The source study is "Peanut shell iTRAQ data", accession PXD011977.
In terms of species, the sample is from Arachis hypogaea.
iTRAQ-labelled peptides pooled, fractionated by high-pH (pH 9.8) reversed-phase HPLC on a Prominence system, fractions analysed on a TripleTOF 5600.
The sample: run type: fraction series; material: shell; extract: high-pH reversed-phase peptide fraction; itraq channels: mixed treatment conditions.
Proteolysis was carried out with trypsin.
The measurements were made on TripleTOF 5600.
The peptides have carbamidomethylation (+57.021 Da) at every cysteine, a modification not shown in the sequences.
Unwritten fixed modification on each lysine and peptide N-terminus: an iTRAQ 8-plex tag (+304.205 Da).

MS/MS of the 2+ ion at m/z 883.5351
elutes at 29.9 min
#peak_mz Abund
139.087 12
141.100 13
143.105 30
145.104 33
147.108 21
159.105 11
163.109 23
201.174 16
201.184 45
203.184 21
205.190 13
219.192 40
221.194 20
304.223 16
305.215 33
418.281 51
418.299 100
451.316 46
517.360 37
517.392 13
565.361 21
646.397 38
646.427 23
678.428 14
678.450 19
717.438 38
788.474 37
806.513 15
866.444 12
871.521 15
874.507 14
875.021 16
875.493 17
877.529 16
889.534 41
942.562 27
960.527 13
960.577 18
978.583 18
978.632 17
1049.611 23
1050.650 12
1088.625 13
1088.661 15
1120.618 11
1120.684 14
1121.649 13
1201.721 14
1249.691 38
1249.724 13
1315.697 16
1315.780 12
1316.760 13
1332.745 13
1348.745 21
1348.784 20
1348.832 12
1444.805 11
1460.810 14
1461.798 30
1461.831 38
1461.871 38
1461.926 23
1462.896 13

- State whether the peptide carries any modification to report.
  Negative.

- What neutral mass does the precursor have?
  Applying (m/z − 1.00728) × 2 yields 1765.056 Da.

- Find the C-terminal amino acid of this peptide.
  Lysine (K)

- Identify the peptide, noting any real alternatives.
  LVEAATAQLNK [99%]

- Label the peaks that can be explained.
  tag ion (305.215); b1+ (418.299); y1+ (451.316); b2+ (517.360); y2+ (565.361); b3+ (646.397); y3+ (678.450); b4+ (717.438); b5+ (788.474); y4+ (806.513); b6-H2O+ (871.521); precursor-NH3++ (875.021); y5+ (877.529); b6+ (889.534); b7-H2O+ (942.562); b7+ (960.577); y6+ (978.583); y7+ (1049.611); b8+ (1088.625); y8+ (1120.684); b9+ (1201.721); y9+ (1249.691); y10+ (1348.784)

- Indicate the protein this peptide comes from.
  Uncharacterized protein (Ahy_B03g067675, A0A445A7Q0), residues 175 to 185 (shared; other genes: 1).

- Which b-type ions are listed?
  b1, b2, b3, b4, b5, b6, b7, b8 and b9.